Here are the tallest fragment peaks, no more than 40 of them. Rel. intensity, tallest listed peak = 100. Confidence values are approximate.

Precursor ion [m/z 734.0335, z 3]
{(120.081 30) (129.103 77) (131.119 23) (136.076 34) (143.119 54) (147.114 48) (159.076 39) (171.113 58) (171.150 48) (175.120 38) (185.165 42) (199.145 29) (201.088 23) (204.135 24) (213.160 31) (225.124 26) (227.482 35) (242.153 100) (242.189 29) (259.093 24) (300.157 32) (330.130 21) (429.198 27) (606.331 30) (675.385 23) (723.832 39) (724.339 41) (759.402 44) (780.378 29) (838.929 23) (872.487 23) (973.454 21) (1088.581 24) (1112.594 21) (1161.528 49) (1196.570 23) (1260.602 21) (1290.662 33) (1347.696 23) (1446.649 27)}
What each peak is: 147.114: y1 +K, 973.454: y8, 1161.528: y10 +ST, 1260.602: y11 +V, 1446.649: y13 +GE, 723.832: y13(2+), 780.378: y14(2+) +L, 171.113: b2 +VA, 300.157: b3 +E, 429.198: b4 +E, 129.103: y1-H2O, 143.119: a2, 330.130: internal-AEE, 120.081: F immonium, 724.339: y13(2+) iso1
Suggested sequence: VAEEIVLGEVSTGAH(cam)NDFQK (0.20); alternatively VAEEIVLGEVSTGAHND(cam)FQK (0.20); alternatively none of these (0.60)
Neutral mass: 2199.079 Da

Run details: Digestion was done with trypsin. Instrument = Q Exactive HF; fragmentation = HCD.